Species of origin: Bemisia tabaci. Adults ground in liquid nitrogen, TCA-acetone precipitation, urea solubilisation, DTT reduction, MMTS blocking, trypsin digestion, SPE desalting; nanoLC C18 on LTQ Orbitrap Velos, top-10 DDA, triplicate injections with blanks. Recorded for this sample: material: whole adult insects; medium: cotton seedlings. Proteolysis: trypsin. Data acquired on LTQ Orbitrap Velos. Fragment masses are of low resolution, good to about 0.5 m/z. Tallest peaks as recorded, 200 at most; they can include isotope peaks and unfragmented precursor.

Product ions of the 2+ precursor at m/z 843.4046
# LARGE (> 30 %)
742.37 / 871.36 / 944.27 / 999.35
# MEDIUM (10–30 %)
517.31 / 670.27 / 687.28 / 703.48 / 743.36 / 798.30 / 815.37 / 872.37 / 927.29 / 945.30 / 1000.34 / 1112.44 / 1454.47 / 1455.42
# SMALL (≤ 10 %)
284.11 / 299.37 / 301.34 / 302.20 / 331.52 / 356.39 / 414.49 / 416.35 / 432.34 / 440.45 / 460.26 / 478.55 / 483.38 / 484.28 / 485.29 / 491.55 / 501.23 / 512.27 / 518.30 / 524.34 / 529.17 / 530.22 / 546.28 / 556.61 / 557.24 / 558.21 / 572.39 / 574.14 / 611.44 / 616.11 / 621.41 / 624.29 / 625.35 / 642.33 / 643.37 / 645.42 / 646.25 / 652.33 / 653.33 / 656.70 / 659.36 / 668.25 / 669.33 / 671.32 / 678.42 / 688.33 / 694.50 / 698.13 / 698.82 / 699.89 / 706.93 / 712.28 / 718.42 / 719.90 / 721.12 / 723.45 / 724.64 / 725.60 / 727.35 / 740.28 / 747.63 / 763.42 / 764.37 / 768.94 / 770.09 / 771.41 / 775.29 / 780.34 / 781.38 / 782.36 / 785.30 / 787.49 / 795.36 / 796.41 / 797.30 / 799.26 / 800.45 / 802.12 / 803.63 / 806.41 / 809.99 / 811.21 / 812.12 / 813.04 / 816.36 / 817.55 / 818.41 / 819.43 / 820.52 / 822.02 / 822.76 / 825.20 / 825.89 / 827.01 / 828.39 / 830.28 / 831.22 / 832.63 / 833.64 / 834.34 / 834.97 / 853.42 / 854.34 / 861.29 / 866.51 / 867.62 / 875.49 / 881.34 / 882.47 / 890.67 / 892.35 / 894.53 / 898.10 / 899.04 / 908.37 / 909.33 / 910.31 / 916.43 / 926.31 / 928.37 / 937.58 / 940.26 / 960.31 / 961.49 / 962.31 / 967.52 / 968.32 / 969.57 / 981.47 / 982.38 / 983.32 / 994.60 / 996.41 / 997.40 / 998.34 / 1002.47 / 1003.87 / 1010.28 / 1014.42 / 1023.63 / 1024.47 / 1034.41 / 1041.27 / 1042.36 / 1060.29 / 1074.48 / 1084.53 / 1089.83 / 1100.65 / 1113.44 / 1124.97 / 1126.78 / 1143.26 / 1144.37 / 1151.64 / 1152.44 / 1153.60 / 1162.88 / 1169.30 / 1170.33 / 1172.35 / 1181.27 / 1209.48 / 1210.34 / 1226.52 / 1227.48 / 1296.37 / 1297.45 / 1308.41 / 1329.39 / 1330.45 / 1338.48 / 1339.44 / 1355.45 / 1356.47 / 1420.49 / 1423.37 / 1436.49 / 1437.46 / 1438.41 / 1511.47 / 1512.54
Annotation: y4 517.31, y6 +PQ 742.37, y7 +E 871.36, y8 +Q 999.35, y9 +L 1112.44, y10 +N 1226.52, y11^2+ +W 706.93, b4 460.26, b5 +N 574.14, b6 +L 687.28, b7 +Q 815.37, b8 +E 944.27, b10 +PQ 1169.30, b11 +W 1355.45, b12 +V 1454.47, b13 +G 1511.47, y7-NH3 854.34, y8-H2O 981.47, y8-NH3 982.38, b6-H2O 669.33, b6-NH3 670.27, b7-H2O 797.30, b7-NH3 798.30, b8-H2O 926.31, b8-NH3 927.29, b10-NH3 1152.44, b11-NH3 1338.48, b12-H2O 1436.49, b12-NH3 1437.46, p-H2O^2+ 834.34, y4 M+1 518.30, b6-NH3 M+1 671.32, b6 M+1 688.33, y6 M+1 743.36, b7-NH3 M+1 799.26, b7 M+1 816.36, y7 M+1 872.37, b8-NH3 M+1 928.37, b8 M+1 945.30, y8-NH3 M+1 983.32, y8 M+1 1000.34, y9 M+1 1113.44, b10-NH3 M+1 1153.60, b10 M+1 1170.33, y10 M+1 1227.48, b11-NH3 M+1 1339.44, b11 M+1 1356.47, b12-NH3 M+1 1438.41, b12 M+1 1455.42, b13 M+1 1512.54
Proposed peptide: ASDWNLQEPQWVGR
Confidence: 99%
Modified residues: none
Mass error: -0.7 ppm
Share of listed intensity explained: 70%
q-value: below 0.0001
From protein: NECAP PHear domain-containing protein (BEMITA_LOCUS1883, A0A9P0EZT6)
Protein positions: 30-43
Protein's organism: Bemisia tabaci
Order not fixed by the main ion series: A1-D3, P9-Q10